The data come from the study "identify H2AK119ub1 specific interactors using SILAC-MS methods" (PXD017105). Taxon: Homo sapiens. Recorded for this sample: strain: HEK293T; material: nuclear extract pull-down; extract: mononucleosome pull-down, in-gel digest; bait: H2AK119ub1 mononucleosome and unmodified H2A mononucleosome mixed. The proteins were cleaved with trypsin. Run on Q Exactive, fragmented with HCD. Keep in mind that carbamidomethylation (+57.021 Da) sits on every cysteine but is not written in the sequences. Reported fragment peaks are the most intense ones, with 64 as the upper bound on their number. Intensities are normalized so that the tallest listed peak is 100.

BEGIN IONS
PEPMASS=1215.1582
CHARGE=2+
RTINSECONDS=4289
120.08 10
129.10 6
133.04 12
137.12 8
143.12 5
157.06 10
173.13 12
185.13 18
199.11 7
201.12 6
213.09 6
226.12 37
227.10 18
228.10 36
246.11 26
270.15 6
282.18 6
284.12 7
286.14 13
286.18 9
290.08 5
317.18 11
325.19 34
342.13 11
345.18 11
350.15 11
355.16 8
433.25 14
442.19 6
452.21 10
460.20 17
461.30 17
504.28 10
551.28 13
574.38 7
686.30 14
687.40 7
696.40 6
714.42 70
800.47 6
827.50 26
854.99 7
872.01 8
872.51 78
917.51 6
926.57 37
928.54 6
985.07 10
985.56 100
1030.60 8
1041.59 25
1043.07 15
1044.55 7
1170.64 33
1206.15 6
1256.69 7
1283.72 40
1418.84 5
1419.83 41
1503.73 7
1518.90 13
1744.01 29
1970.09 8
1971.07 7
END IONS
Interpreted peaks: y1 +R[+10.0083] = 185.13; y2 +T = 286.18; y3 +F = 433.25; y4 +A = 504.28; y6 +PL = 714.42; y7 +L = 827.50; y8 +V = 926.57; y9 +D = 1041.59; y10 +E = 1170.64; y11 +L = 1283.72; y12 +K[+8.0142] = 1419.83; y13 +V = 1518.90; y15 +PQ = 1744.01; y15 2+ = 872.51; y17 +PE = 1970.09; y17 2+ = 985.56; y18 2+ +D = 1043.07; b3 +SSA = 246.11; b4 +V = 345.18; b5 +D = 460.20; b7 +PE = 686.30; b14 = 1503.73; b2-H2O = 157.06; b3-H2O = 228.10; b5-H2O = 442.19; a4 = 317.18; prec-H2O 2+ = 1206.15; internal PE-CO = 199.11; internal DP = 213.09; internal PQ = 226.12; internal PE = 227.10; internal PLA = 282.18; internal AVD = 286.14; internal PQV = 325.19; internal DPE = 342.13; internal EPQ = 355.16; internal PEPQ = 452.21; internal PQVK[+8.0142] = 461.30; internal PEPQV = 551.28; internal PQVK[+8.0142]L = 574.38; F immonium = 120.08
Peptide matches: {"SSAVDPEPQVK[+8.0142]LEDVLPLAFTR[+10.0083]": "99%"}
PTMs: a heavy SILAC label on K11 and a heavy SILAC label on R22
Elemental formula: C96[13C]12H175N21[15N]6O35
Calculated mass: 2428.2969 Da
Mass error: +2.1 ppm
Bond coverage: 16 of 21
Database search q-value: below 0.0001
Protein's organism: Homo sapiens
Measured neutral mass: 2428.302 Da
Stretches of unproven order: S1-A3, P6-E7, P8-Q9, P17-L18